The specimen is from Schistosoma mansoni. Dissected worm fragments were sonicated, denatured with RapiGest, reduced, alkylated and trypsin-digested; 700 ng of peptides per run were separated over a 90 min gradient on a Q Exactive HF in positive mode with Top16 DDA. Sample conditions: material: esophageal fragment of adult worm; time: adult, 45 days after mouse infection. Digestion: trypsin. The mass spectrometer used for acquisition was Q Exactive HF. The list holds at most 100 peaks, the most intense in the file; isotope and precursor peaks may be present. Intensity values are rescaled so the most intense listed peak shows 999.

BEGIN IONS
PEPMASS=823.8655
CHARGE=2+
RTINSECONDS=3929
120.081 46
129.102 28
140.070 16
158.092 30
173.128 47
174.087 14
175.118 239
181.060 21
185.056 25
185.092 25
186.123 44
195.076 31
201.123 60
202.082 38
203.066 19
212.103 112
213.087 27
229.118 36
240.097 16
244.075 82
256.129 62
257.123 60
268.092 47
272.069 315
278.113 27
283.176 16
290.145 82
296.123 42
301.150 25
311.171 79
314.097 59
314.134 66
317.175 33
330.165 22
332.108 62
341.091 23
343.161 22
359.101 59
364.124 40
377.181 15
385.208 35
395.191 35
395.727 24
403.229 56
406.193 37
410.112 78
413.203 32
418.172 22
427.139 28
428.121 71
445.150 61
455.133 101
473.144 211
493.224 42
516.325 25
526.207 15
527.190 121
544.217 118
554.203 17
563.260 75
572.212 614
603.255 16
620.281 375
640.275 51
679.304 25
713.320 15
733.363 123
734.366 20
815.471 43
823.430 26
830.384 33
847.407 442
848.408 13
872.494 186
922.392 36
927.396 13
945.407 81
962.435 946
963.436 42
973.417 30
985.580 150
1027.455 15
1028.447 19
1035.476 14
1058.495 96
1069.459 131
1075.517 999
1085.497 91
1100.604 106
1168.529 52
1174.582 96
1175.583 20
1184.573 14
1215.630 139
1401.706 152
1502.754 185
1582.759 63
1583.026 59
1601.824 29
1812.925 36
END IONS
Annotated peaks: y1-NH3 158.092 | internal SN-CO 174.087 | y1 175.118 | internal ID-CO 201.123 | internal SN 202.082 | internal ID 229.118 | a2 244.075 | b2 272.069 | y2 290.145 | internal SNV 301.150 | b3-H2O 341.091 | internal IDN 343.161 | b3 359.101 | y3 403.229 | a4 445.150 | b4-H2O 455.133 | b4 473.144 | a5 544.217 | b5-H2O 554.203 | y4 563.260 | b5 572.212 | y5-NH3 603.255 | y5 620.281 | y6 733.363 | y6 isotope 734.366 | y7-NH3 830.384 | y7 847.407 | y7 isotope 848.408 | y8-NH3 945.407 | y8 962.435 | y8 isotope 963.436 | b9 1027.455 | y9-NH3 1058.495 | y9 1075.517 | y10 1174.582 | y10 isotope 1175.583
ID: [Gln->pyro-Glu]-QC[Carbamidomethyl]SNVIDNLGC[Carbamidomethyl]IDR
Probability correct: 0.99
Mods: cyclisation to pyroglutamate on the N-terminus, carbamidomethylation on C2 and carbamidomethylation on C11; Elemental formula: C65H107N21O25S2; Explained intensity: 63%; Backbone bonds with an ion: 12 of 13; Source protein: Protein sleepless (G4LZC5); Position in protein: 85-98; Organism: Schistosoma mansoni
Probably co-isolated: ETTVEVPNVTWDDIGGLENVKR (3+), giving y4 516.325 | y7 815.471 | y8 872.494 | y9 985.580 | y10 1100.604 | y11 1215.630 | y12 1401.706 | y13 1502.754 | y14 1601.824 | y16 1812.925